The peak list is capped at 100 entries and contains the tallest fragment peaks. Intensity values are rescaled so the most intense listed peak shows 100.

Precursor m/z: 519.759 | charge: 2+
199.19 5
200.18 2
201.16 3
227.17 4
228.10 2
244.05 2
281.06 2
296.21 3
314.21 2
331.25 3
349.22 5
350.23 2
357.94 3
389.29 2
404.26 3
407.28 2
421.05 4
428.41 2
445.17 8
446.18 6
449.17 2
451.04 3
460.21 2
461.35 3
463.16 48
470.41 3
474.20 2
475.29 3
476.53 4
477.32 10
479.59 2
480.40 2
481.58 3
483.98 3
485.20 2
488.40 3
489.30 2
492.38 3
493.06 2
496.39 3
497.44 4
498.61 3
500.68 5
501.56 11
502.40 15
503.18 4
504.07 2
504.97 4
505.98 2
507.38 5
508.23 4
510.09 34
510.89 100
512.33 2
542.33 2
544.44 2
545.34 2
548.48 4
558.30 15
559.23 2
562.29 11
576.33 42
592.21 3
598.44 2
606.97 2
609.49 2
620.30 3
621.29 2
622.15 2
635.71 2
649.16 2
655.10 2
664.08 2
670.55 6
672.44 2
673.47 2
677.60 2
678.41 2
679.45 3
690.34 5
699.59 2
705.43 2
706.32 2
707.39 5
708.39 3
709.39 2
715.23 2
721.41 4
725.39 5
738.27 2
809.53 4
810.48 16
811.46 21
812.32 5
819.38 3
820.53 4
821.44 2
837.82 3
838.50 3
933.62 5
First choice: ISIYVNENS 0.99
Mods: none | Monoisotopic mass: 1037.5029 Da | Intensity explained: 47% | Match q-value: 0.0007 | Source protein: ABC-type glycerol-3-phosphate transport system, substrate-binding protein (SAMN02745229_00490, A0A1M5T5D0) | Protein's organism: Butyrivibrio fibrisolvens | Precursor neutral mass: 1037.503 Da
Fragment matches:
m/z 201.16: b2
m/z 296.21: b3-H2O
m/z 349.22: y3
m/z 350.23: y3 iso1
m/z 445.17: y4-H2O
m/z 463.16: y4
m/z 477.32: b4
m/z 510.89: p-H2O^2
m/z 558.30: b5-H2O
m/z 559.23: b5-H2O iso1
m/z 562.29: y5
m/z 576.33: b5
m/z 672.44: b6-H2O
m/z 690.34: b6
m/z 707.39: y6-H2O
m/z 725.39: y6
m/z 819.38: b7
m/z 838.50: y7

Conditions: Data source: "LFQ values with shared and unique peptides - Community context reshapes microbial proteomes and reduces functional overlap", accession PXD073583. Protein cleavage by trypsin. The technique used to fragment the peptides was CID. Fragment m/z values are accurate only to about 0.5.